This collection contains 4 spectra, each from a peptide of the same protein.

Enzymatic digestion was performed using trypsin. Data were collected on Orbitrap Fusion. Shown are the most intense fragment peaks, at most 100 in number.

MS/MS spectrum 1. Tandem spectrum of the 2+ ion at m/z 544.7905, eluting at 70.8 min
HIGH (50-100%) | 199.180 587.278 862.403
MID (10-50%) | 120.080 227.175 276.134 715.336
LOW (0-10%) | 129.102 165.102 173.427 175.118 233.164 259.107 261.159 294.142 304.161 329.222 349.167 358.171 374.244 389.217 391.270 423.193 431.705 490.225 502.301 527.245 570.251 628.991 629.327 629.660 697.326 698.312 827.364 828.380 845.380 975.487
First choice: IIFQPGEER
P(correct): 0.99
Other contenders: none close
What each peak is: 120.08 = F immonium | 175.12 = y1 | 199.18 = a2 | 227.18 = b2 | 233.16 = internal IF-CO | 261.16 = internal IF | 276.13 = internal FQ | 294.14 = y5++ | 304.16 = y2 | 349.17 = y6-H2O++ | 358.17 = y6++ | 374.24 = b3 | 389.22 = internal IFQ | 423.19 = y7-NH3++ | 431.71 = y7++ | 490.23 = y4 | 502.30 = b4 | 570.25 = y5-NH3 | 587.28 = y5 | 697.33 = y6-H2O | 698.31 = y6-NH3 | 715.34 = y6 | 845.38 = y7-NH3 | 862.40 = y7 | 975.49 = y8

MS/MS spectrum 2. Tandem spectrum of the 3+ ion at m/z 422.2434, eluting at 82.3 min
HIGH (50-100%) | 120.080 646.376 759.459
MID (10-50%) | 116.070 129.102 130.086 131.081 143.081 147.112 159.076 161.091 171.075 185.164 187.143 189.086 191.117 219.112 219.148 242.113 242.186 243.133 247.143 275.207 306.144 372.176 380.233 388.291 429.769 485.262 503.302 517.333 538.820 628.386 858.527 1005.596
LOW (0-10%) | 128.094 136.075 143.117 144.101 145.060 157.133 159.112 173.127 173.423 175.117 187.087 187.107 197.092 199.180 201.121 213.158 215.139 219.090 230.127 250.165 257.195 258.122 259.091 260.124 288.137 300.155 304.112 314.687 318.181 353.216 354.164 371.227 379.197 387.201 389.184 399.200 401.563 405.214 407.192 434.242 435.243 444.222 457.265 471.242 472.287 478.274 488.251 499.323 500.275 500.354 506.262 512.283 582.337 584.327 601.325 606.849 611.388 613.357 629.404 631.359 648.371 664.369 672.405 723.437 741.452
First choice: TSAFVLEELKK
P(correct): 0.99
Other contenders: none close
What each peak is: 120.08 = F immonium | 129.10 = y1-H2O | 130.09 = y1-NH3 | 131.08 = internal SA-CO | 147.11 = y1 | 159.08 = internal SA | 161.09 = a2 | 171.08 = b2-H2O | 185.16 = internal VL-CO | 189.09 = b2 | 191.12 = internal AF-CO | 213.16 = internal VL | 215.14 = internal LE-CO | 219.11 = internal AF | 219.15 = internal FV-CO | 242.11 = b3-H2O | 242.19 = internal LK | 243.13 = internal LE | 247.14 = internal FV | 250.17 = y4-H2O++ | 257.20 = y2-H2O | 259.09 = internal EE | 260.12 = b3 | 275.21 = y2 | 306.14 = internal SAF | 314.69 = y5-H2O++ | 318.18 = internal AFV | 354.16 = internal LEE-H2O | 371.23 = y6-H2O++ | 372.18 = internal LEE | 379.20 = a4 | 380.23 = y6++ | 388.29 = y3 | 389.18 = b4-H2O | 405.21 = internal SAFV | 407.19 = b4 | 429.77 = y7++ | 471.24 = internal VLEE | 485.26 = internal LEEL | 488.25 = b5-H2O | 499.32 = y4-H2O | 503.30 = y8++ | 506.26 = b5 | 517.33 = y4 | 538.82 = y9++ | 582.34 = y10++ | 646.38 = y5 | 741.45 = y6-H2O | 759.46 = y6 | 858.53 = y7 | 1005.60 = y8

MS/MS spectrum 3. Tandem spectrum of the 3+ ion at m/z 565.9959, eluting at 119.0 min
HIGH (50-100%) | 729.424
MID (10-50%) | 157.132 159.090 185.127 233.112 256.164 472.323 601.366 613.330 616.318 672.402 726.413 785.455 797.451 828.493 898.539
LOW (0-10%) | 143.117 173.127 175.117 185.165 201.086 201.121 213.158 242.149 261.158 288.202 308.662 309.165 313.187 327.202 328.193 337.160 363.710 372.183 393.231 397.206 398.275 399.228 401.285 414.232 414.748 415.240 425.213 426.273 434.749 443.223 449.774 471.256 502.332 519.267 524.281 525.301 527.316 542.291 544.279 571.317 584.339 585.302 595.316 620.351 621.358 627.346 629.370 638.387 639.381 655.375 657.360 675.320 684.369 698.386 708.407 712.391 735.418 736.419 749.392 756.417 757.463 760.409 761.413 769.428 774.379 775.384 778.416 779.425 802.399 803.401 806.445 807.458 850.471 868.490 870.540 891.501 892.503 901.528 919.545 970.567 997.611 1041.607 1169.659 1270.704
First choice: AIAAVTGAAAAVGAEAILR
P(correct): 0.99
Other contenders: none close
What each peak is: 157.13 = a2 | 173.13 = internal VT-CO | 175.12 = y1 | 185.13 = b2 | 201.09 = internal AE | 201.12 = internal VT | 242.15 = internal AAV | 256.16 = b3 | 288.20 = y2 | 313.19 = internal AAAV | 327.20 = b4 | 328.19 = y6-NH3++ | 398.28 = a5 | 401.29 = y3 | 414.75 = y8++ | 426.27 = b5 | 472.32 = y4 | 527.32 = b6 | 584.34 = b7 | 601.37 = y5 | 627.35 = y14-NH3++ | 655.38 = b8 | 672.40 = y6 | 708.41 = b9-H2O | 712.39 = y7-NH3 | 726.41 = b9 | 729.42 = y7 | 756.42 = y17++ | 797.45 = b10 | 828.49 = y8 | 850.47 = b11-H2O | 868.49 = b11 | 970.57 = y10 | 1041.61 = y11 | 1169.66 = y13 | 1270.70 = y14
Probable second peptide in the scan: IAHGAGLSALWPSWAR, 3+, precursor 564.97. Ions: 519.27 = y4 | 616.32 = y5 | 620.35 = b7 | 778.42 = b9 | 802.40 = y6 | 891.50 = b10

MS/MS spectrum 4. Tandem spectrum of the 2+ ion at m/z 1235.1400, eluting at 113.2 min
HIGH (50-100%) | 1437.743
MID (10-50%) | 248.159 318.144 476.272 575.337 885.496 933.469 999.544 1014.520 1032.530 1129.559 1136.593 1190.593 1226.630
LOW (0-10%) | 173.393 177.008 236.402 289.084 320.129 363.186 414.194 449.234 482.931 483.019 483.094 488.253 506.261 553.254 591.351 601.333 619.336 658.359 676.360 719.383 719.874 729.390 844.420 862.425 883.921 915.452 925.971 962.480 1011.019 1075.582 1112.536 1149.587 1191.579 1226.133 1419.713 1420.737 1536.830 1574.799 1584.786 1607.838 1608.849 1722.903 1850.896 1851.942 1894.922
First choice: ATYLGLGADAVPGFHNPNVVIDTK
P(correct): 0.99
Other contenders: none close
What each peak is: 248.16 = y2 | 318.14 = b3-H2O | 363.19 = y3 | 449.23 = b4 | 476.27 = y4 | 488.25 = b5-H2O | 506.26 = b5 | 575.34 = y5 | 591.35 = a6 | 601.33 = b6-H2O | 619.34 = b6 | 658.36 = b7-H2O | 676.36 = b7 | 719.38 = y13++ | 729.39 = b8-H2O | 844.42 = b9-H2O | 862.43 = b9 | 885.50 = y8 | 915.45 = b10-H2O | 925.97 = y18++ | 933.47 = b10 | 999.54 = y9 | 1011.02 = y20++ | 1014.52 = b11-H2O | 1032.53 = b11 | 1136.59 = y10 | 1226.13 = precursor-H2O++ | 1226.63 = precursor-NH3++ | 1419.71 = y13-H2O | 1420.74 = y13-NH3 | 1437.74 = y13 | 1536.83 = y14 | 1584.79 = b16 | 1607.84 = y15 | 1608.85 = y15 M+1 | 1722.90 = y16 | 1894.92 = b19

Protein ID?
Amidohydrolase (CLOSTASPAR_00579, C0CUD0, [Clostridium] asparagiforme).

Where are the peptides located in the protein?
TSAFVLEELKK (31-41), IIFQPGEER (121-129), AIAAVTGAAAAVGAEAILR (260-278), ATYLGLGADAVPGFHNPNVVIDTK (332-355).

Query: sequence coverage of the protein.
In residues: 63 of 374, or 17%.